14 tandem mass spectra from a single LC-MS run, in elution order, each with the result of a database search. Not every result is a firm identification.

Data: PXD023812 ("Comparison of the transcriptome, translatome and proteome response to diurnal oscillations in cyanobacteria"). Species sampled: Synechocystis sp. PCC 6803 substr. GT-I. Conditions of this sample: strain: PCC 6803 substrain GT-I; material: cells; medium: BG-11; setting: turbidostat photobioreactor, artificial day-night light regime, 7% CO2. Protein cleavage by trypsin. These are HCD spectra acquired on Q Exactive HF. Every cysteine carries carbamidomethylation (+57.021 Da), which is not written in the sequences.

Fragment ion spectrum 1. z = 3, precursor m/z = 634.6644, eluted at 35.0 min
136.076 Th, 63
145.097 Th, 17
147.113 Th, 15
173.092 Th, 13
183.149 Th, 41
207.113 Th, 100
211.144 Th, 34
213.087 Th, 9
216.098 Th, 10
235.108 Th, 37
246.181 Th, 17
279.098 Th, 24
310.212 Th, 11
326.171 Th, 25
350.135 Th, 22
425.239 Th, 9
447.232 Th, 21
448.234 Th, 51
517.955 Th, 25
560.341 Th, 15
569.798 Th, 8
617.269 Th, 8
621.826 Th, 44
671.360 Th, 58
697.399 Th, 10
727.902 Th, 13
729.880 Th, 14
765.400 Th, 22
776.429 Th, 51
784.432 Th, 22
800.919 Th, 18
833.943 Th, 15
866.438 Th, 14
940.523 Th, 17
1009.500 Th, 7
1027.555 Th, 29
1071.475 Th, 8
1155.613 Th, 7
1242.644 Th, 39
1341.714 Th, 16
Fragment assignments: y1 147.113, y2 246.181, y6 560.341, y7 697.399, y8 784.432, y10 940.523, y11 1027.555, y12 1155.613, y13 1242.644, y13^2+ 621.826, y14 1341.714, y14^2+ 671.360, y15^2+ 727.902, y16^2+ 776.429, y16^3+ 517.955, y17^2+ 833.943, b2 235.108, b3 350.135, y12-NH3^2+ 569.798, a2 207.113, internal-PI-CO 183.149, internal-PI 211.144, internal-DP 213.087, internal-SQ 216.098, internal-YD 279.098, internal-PIV 310.212, internal-DPI 326.171, internal-DPIV 425.239, imm(Y) 136.076
Candidate peptides:
* AYDPIVSQSGVSHGLSGVK picked at isotope +1 (confident)
Protein match: UDP-glucose 6-dehydrogenase (slr1299, P72834)
Residues: 369-387
Precursor neutral mass: 1900.971 Da (M+1 peak)

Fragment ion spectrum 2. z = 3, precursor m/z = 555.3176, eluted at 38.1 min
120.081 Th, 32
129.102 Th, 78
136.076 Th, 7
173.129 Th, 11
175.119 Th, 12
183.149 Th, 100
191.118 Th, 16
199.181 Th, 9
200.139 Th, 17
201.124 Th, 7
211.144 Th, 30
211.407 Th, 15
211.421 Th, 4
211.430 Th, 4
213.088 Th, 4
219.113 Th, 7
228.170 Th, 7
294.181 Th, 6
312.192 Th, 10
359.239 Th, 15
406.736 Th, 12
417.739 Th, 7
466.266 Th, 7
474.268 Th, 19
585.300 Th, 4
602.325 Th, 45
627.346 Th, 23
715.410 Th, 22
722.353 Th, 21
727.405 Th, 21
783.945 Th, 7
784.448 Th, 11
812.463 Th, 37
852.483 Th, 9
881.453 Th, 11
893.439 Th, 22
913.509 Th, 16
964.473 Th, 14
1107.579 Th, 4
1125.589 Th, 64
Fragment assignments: y1 175.119, y3 359.239, y4 474.268, y5 602.325, y6 715.410, y7 812.463, y7^2+ 406.736, y8 913.509, y10 1125.589, y11^2+ 627.346, y13^2+ 727.405, y14^2+ 783.945, b2 211.144, b3 312.192, b8 852.483, y5-NH3 585.300, y10-H2O 1107.579, b3-H2O 294.181, b8-H2O^2+ 417.739, b9-H2O^2+ 466.266, a2 183.149, internal-TV-CO 173.129, internal-TV 201.124, internal-PD 213.088, internal-VK 228.170, y14^2+ isotope 784.448
Candidate peptides:
* PITVKPDTPLQDAIR (confident)
Mass error: +0.3 ppm
Protein match: IMP dehydrogenase (guaB, Q55552)
Residues: 13-27
Precursor neutral mass: 1662.931 Da

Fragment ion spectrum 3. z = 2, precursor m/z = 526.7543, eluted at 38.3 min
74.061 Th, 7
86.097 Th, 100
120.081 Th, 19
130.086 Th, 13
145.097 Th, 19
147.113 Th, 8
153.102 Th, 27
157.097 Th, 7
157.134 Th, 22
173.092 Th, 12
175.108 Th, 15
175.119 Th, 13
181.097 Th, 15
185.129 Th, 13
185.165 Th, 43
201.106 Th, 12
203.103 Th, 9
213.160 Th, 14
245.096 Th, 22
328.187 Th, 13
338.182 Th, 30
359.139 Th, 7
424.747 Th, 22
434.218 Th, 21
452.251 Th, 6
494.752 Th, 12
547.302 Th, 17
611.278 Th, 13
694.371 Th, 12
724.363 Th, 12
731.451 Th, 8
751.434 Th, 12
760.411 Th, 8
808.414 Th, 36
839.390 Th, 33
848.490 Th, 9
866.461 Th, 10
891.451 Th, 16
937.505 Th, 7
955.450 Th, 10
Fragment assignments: y1 175.119, y4 434.218, y5 547.302, y6 694.371, y7 808.414, y8 955.450, b2 245.096, b3 359.139, y8-CH4SO 891.451, b2-CH4SO 181.097, parent-CH4SO^2+ 494.752, imm(L/I) 86.097, imm(F) 120.081
Candidate peptides:
* PM[Oxidation]NFLGMAR (confident)
Mass error: -0.2 ppm
Protein match: Phycobilisome rod-core linker polypeptide CpcG (cpcG, P73093)
Residues: 215-223
Precursor neutral mass: 1051.494 Da

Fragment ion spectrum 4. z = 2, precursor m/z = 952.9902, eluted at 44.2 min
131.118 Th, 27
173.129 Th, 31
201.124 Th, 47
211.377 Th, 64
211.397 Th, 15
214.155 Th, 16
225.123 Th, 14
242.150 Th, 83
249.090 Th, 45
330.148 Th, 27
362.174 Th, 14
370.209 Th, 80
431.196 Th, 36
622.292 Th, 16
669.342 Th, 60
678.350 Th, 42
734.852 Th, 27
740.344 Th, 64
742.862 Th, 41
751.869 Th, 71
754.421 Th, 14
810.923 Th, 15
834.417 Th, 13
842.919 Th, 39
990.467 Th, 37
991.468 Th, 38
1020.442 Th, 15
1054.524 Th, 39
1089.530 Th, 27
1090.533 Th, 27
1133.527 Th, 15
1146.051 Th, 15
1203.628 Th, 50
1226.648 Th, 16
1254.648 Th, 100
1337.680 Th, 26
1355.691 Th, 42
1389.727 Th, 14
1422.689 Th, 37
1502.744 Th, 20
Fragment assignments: y13 1422.689, b2 242.150, b3 370.209, b6 754.421, b9 1054.524, b11 1254.648, b12 1355.691, b12^2+ 678.350, b13^2+ 751.869, b2-NH3 225.123, b12-H2O 1337.680, b12-H2O^2+ 669.342, b13-H2O^2+ 742.862, b15-H2O^2+ 842.919, a2 214.155, a11 1226.648, internal-TV-CO 173.129, internal-TV 201.124, internal-TM[Oxidation] 249.090, internal-TM[Oxidation]I 362.174
Candidate peptides:
* LQQIN[Deamidated]RQGDTVTM[Oxidation]ISLA (probable)
Mass error: -0.8 ppm
Protein match: Phycobilisome 32.1 kDa linker polypeptide, phycocyanin-associated, rod 2 (cpcC2, P73204)
Residues: 257-273
Precursor neutral mass: 1903.966 Da

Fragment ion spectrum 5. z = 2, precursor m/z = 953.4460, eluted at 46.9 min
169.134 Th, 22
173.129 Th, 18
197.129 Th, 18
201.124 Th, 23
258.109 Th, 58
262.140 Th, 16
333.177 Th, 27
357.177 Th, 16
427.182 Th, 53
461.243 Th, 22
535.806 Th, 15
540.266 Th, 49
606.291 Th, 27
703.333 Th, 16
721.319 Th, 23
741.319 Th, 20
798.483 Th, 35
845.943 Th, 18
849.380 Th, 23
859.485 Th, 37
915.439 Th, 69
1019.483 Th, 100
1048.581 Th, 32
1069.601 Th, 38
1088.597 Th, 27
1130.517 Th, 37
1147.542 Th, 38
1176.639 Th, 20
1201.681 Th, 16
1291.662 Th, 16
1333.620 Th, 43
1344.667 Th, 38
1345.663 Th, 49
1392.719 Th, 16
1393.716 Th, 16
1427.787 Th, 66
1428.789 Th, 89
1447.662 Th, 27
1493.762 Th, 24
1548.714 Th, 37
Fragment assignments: y2 262.140, y3 333.177, y5 606.291, y6 721.319, y7 849.380, y9 1019.483, y10 1147.542, y11 1333.620, y12 1447.662, y13 1548.714, b3 258.109, b4 357.177, y10-NH3 1130.517, b7-NH3 741.319, internal-VT-CO 173.129, internal-VT 201.124
Candidate peptides:
* GAEVTNWQGLQDCLADK picked at isotope +1 (confident)
Protein match: CRISPR-associated protein TM1812 (slr7061, Q6ZED7)
Residues: 60-76
Precursor neutral mass: 1904.877 Da (M+1 peak)

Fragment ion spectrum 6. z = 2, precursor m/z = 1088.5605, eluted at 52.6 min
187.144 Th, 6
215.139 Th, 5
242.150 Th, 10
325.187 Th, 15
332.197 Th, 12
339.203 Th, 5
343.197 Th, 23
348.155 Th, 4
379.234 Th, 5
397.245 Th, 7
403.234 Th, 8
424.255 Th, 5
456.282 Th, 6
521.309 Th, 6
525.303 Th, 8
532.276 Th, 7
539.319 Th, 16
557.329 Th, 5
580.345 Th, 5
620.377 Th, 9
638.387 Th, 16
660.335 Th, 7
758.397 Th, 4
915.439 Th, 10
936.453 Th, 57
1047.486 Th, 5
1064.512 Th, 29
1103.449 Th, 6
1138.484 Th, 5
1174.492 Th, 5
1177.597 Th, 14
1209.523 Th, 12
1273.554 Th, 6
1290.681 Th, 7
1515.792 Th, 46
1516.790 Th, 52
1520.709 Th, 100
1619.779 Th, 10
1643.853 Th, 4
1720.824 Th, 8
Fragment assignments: y10 1138.484, y11 1209.523, y14 1520.709, y15 1619.779, y16 1720.824, b2 215.139, b3 343.197, b4 456.282, b5 557.329, b3-H2O 325.187, b5-H2O 539.319, b6-H2O 638.387, a2 187.144
Candidate peptides:
* TIQLTVPTIACEACAEAVTK (probable)
Mass error: +6.8 ppm
Protein match: Ssr2857 protein (ssr2857, P73213)
Residues: 2-21
Precursor neutral mass: 2175.106 Da

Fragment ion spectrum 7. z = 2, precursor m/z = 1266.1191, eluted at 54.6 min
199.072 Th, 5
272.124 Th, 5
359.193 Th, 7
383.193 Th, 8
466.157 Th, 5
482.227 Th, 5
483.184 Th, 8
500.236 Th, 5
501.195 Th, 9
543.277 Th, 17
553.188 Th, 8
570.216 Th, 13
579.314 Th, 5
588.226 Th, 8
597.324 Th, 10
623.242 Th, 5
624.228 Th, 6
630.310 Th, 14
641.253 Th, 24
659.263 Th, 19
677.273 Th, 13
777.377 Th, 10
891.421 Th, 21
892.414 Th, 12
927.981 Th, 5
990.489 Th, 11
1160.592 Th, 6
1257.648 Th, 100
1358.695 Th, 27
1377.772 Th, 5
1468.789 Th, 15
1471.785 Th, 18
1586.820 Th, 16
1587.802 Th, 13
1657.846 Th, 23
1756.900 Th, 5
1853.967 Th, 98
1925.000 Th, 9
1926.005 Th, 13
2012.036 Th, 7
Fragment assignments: y3 359.193, y5 543.277, y6 630.310, y7 777.377, y8 891.421, y9 990.489, y11 1160.592, y12 1257.648, y13 1358.695, y14 1471.785, y15 1586.820, y16 1657.846, y17 1756.900, y18 1853.967, y19 1925.000, y20 2012.036, b8 677.273, b6-H2O 501.195, b7-H2O 588.226, b8-H2O 659.263, internal-SPS 272.124, internal-PVAD 383.193, internal-PVADLT 597.324, y19 isotope 1926.005
Candidate peptides:
* GSSESASAPVADLTPGLVNFSPSPDK picked at isotope +1 (confident)
Protein match: Slr0937 protein (slr0937, P74302)
Residues: 321-346
Precursor neutral mass: 2530.224 Da (M+1 peak)

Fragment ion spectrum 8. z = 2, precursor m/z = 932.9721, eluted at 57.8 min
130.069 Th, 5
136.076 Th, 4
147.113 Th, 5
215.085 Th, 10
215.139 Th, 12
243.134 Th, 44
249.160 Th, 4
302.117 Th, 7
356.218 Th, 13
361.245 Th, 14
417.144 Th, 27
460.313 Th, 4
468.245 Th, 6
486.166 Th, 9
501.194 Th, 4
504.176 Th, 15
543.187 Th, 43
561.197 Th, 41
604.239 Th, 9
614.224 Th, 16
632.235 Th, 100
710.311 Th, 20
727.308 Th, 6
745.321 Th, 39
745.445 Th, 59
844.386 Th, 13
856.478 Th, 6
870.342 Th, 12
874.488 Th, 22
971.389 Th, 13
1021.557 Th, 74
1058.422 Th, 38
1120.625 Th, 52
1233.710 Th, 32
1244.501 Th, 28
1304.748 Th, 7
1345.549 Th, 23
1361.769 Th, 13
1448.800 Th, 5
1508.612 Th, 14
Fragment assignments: y1 147.113, y3 361.245, y4 460.313, y7 745.445, y8 874.488, y9 1021.557, y10 1120.625, y11 1233.710, y12 1304.748, y13 1361.769, y14 1448.800, b2 215.085, b3 302.117, b4 417.144, b5 504.176, b6 561.197, b7 632.235, b8 745.321, b9 844.386, y8-H2O 856.478, b5-H2O 486.166, b6-H2O 543.187, b7-H2O 614.224, b8-H2O 727.308, a1 130.069, a7 604.239, internal-TI 215.139
Candidate peptides:
* [Delta:H(2)C(2)]-MGSDSGALVFEPSTVTIK (likely)
Precursor neutral mass: 1863.930 Da

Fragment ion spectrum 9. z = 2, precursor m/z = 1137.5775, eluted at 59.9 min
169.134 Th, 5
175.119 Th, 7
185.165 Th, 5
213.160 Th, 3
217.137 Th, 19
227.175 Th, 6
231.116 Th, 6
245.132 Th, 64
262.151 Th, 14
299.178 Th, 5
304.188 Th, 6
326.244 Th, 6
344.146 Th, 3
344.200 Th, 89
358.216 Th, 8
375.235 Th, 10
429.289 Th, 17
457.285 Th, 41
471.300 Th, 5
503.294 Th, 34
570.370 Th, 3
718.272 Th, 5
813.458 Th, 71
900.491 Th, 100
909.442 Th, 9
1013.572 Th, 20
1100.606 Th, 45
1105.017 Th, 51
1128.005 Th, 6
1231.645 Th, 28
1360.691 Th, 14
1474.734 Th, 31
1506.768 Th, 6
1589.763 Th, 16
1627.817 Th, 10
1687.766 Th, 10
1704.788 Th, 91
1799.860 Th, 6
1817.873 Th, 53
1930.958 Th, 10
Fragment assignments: y1 175.119, y2 262.151, y3 375.235, y5 503.294, y8 813.458, y9 900.491, y10 1013.572, y11 1100.606, y12 1231.645, y13 1360.691, y14 1474.734, y15 1589.763, y16 1704.788, y17 1817.873, y17^2+ 909.442, y18 1930.958, b2 245.132, b3 344.200, b4 457.285, b5 570.370, y16-NH3 1687.766, y17-H2O 1799.860, a2 217.137, a4 429.289, internal-VI-CO 185.165, internal-VI 213.160, internal-IL 227.175, internal-MV 231.116, internal-VIL 326.244, internal-LN[Deamidated]D 344.146
Candidate peptides:
* LMVILN[Deamidated]DNEMSISPNVGAISR (confident)
Mass error: +0.4 ppm
Protein match: 1-deoxy-D-xylulose-5-phosphate synthase (dxs, P73067)
Residues: 167-187
Precursor neutral mass: 2273.140 Da

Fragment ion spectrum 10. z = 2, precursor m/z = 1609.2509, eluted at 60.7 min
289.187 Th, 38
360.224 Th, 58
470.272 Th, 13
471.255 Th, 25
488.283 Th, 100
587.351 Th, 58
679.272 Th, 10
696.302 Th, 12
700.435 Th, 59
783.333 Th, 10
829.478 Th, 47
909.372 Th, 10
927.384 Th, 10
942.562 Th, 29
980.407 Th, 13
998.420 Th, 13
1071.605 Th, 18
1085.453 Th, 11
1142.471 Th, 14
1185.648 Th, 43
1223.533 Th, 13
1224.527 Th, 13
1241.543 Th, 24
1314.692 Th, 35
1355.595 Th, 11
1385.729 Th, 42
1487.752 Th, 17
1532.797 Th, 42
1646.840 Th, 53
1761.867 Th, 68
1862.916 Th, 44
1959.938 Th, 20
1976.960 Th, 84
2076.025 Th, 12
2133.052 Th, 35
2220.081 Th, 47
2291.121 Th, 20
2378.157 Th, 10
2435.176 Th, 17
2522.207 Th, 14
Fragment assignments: y3 289.187, y4 360.224, y5 488.283, y6 587.351, y7 700.435, y8 829.478, y9 942.562, y10 1071.605, y11 1185.648, y12 1314.692, y13 1385.729, y14 1532.797, y15 1646.840, y16 1761.867, y17 1862.916, y18 1976.960, y19 2076.025, y20 2133.052, y21 2220.081, y22 2291.121, y23 2378.157, y24 2435.176, y25 2522.207, b6 696.302, b7 783.333, b9 927.384, b10 998.420, b11 1085.453, b12 1142.471, b13 1241.543, b14 1355.595, y5-NH3 471.255, y18-NH3 1959.938, b6-NH3 679.272, b9-H2O 909.372, b10-H2O 980.407, b13-H2O 1223.533, b13-NH3 1224.527
Candidate peptides:
* VNYN[Deamidated]GFSGSASGVNTN[Deamidated]NFAENELELVQAAAK (likely)
* VN[Deamidated]YNGFSGSASGVNTN[Deamidated]NFAENELELVQAAAK (unlikely)
Protein match: Photosystem I reaction center subunit IV (psaE, P12975)
Residues: 44-74
Precursor neutral mass: 3216.487 Da

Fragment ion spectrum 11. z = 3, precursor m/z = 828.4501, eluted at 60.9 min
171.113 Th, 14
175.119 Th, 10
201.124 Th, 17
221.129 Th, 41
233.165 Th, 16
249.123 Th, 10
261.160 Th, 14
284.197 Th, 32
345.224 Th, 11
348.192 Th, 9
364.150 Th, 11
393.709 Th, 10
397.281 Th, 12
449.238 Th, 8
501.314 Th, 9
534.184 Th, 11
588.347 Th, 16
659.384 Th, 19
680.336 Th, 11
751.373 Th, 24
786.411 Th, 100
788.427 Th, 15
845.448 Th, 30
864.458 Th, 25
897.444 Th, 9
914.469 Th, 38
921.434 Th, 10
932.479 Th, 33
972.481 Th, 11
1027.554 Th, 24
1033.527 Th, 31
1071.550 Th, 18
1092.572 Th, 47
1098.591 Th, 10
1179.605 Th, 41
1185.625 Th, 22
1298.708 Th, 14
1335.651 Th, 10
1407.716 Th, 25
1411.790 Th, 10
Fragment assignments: y1 175.119, y7 786.411, y7^2+ 393.709, y8 914.469, y9 1027.554, y10 1098.591, y11 1185.625, y12 1298.708, y13 1411.790, b2 171.113, b3 284.197, b4 397.281, b9 972.481, b10 1071.550, y8-NH3 897.444, internal-LS 201.124
Candidate peptides:
* AVIIMDSNQVILSAIQPETVANR picked at isotope +1 (confident)
Protein match: Putative regulatory protein ssl2874 (ssl2874, P74607)
Residues: 54-76
Precursor neutral mass: 2482.328 Da (M+1 peak)

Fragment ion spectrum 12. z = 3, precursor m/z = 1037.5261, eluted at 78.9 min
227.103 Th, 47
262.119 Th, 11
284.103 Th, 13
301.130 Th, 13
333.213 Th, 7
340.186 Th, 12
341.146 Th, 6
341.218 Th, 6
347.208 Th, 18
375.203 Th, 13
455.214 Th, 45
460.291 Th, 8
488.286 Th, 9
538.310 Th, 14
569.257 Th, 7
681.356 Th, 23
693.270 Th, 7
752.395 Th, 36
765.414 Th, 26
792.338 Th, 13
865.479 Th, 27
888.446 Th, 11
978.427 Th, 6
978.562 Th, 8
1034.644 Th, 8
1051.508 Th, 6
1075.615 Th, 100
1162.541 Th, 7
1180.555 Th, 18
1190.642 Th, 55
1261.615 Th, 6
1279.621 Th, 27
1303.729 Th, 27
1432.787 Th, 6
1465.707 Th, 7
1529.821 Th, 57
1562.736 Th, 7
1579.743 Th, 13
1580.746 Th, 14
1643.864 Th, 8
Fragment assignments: y3 333.213, y6 681.356, y7 752.395, y8 865.479, y9 978.562, y10 1075.615, y10^2+ 538.310, y11 1190.642, y12 1303.729, y14 1529.821, y14^2+ 765.414, y15 1643.864, b3 262.119, b4 375.203, b5 488.286, b9 888.446, b10 1051.508, b11 1180.555, b12 1279.621, b13 1465.707, b14 1579.743, b11-H2O 1162.541, b12-H2O 1261.615, a4 347.208, a5 460.291, internal-PE 227.103, internal-WN 301.130, internal-PEI 340.186, internal-NPE 341.146, internal-GGIL 341.218, internal-PEID 455.214, b14 isotope 1580.746
Candidate peptides:
* FGGILN[Deamidated]GLDYEVWNPEIDPLLASNFSVK picked at isotope +2 (probable)
Protein match: Probable glycogen synthase 2 (glgA2, P72623)
Residues: 249-276
Precursor neutral mass: 3109.556 Da (M+2 peak)

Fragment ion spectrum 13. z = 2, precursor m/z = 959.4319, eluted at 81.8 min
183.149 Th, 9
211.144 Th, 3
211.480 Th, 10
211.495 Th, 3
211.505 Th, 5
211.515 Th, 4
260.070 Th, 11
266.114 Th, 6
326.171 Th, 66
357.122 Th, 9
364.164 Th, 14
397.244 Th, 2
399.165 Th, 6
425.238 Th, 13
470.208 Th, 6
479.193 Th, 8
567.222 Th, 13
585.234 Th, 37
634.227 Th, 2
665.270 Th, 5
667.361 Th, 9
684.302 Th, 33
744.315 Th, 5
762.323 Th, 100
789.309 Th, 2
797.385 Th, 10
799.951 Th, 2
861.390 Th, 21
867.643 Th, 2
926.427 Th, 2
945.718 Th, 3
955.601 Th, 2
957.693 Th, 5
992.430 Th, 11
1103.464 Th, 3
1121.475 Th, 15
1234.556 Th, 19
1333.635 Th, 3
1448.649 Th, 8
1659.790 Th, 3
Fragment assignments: y3 364.164, y4 479.193, y5 665.270, y6 762.323, y7 861.390, y8 992.430, y9 1121.475, y10 1234.556, y11 1333.635, y12 1448.649, b2 260.070, b3 357.122, b4 470.208, b5 585.234, b6 684.302, b7 797.385, b8 926.427, y6-H2O 744.315, y9-H2O 1103.464, b5-H2O 567.222, internal-PL-CO 183.149, internal-PL 211.144, internal-PLD 326.171, internal-PWD 399.165, internal-PLDV 425.238, internal-PLDVLE 667.361
Candidate peptides:
* [Formyl]-ACPLDVLEMVPWDGCK (probable)
Mass error: +1.1 ppm
Protein match: Photosystem I iron-sulfur center (psaC, P32422)
Residues: 20-35
Precursor neutral mass: 1916.849 Da

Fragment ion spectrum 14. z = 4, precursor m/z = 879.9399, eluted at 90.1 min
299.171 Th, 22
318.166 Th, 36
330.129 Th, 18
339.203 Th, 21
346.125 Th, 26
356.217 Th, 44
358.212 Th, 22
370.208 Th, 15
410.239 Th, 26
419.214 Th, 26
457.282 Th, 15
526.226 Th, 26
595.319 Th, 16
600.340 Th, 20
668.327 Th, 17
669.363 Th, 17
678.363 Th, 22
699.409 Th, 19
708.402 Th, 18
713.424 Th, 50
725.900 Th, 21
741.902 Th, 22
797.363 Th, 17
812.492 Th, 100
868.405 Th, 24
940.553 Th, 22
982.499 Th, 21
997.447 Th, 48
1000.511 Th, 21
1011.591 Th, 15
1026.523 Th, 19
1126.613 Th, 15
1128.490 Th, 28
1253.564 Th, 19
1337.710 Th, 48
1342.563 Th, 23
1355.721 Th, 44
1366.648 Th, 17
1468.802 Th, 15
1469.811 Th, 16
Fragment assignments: y3 318.166, y4 419.214, b3 356.217, b5 600.340, b6 713.424, b7 812.492, b8 940.553, b9 1011.591, b10 1126.613, b12 1355.721, b13 1468.802, b12-H2O 1337.710, internal-VQA 299.171, internal-AEE 330.129, internal-PAAV 339.203, internal-PFL 358.212, internal-LGQA 370.208, internal-PAAVA 410.239, internal-PFLV 457.282, b13 isotope 1469.811
Candidate peptides:
* LLEPFLVQADQTILGQAPAAVAEEEAEMMTLGE picked at isotope +2 (probable)
Protein match: Slr0146 protein (slr0146, P74445)
Residues: 138-170
Precursor neutral mass: 3515.730 Da (M+2 peak)